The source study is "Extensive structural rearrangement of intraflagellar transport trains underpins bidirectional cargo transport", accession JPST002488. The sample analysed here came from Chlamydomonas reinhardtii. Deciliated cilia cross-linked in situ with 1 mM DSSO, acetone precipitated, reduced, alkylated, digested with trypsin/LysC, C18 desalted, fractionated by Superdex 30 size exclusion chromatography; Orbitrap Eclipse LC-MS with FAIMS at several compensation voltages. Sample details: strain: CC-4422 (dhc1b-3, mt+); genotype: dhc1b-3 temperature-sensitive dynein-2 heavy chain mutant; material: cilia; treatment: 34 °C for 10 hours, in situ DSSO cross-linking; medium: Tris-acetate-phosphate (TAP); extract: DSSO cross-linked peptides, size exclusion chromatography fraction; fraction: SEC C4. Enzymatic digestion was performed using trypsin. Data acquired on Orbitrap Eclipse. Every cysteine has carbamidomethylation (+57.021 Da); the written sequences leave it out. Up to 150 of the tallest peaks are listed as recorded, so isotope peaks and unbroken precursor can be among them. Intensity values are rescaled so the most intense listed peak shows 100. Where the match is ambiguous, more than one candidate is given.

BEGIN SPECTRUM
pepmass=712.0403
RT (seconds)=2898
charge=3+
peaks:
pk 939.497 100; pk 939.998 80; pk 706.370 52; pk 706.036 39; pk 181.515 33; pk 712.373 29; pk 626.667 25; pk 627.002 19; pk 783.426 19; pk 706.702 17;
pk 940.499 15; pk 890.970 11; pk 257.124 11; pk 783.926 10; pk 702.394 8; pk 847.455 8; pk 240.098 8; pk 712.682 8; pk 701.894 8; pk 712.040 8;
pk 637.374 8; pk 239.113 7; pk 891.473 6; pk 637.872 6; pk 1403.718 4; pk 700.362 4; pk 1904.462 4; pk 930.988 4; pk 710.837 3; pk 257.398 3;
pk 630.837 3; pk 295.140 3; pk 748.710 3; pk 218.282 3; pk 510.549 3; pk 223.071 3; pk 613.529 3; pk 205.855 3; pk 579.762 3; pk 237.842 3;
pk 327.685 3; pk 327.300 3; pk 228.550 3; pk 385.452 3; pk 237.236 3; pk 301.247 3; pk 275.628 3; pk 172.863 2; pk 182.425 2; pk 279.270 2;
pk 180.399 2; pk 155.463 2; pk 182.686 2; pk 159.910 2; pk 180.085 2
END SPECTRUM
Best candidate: QQPSQYESARPFQVLLSR 90%
Elemental formula: C94H148N28O29
Calculated mass: 2133.0967 Da
Precursor mass error: +1.1 ppm
Matched intensity: 75%
Bond coverage: 6 of 17
From protein: Uncharacterized protein (CHLRE_03g193050v5, A0A2K3DYG2)
Protein positions: 153-170
Observed mass: 2133.099 Da
Stretches of unproven order: S8-R18
Peak annotations: y16^2 939.497, y16^2 13C 939.998, parent-H2O^3 13C 706.370, parent-H2O^3 706.036, y16^3 626.667, y16^3 13C 627.002, y13^2 783.426, parent-H2O^3 13C2 706.702, y16^2 13C2 940.499, y15^2 890.970, b2 257.124, y13^2 13C 783.926, y12^2 13C 702.394, y14^2 847.455, b2-NH3 240.098, y12^2 701.894, parent^3 712.040, y11^2 637.374, b2-H2O 239.113, y15^2 13C 891.473, y11^2 13C 637.872, y16-NH3^2 930.988, b10-NH3^2 579.762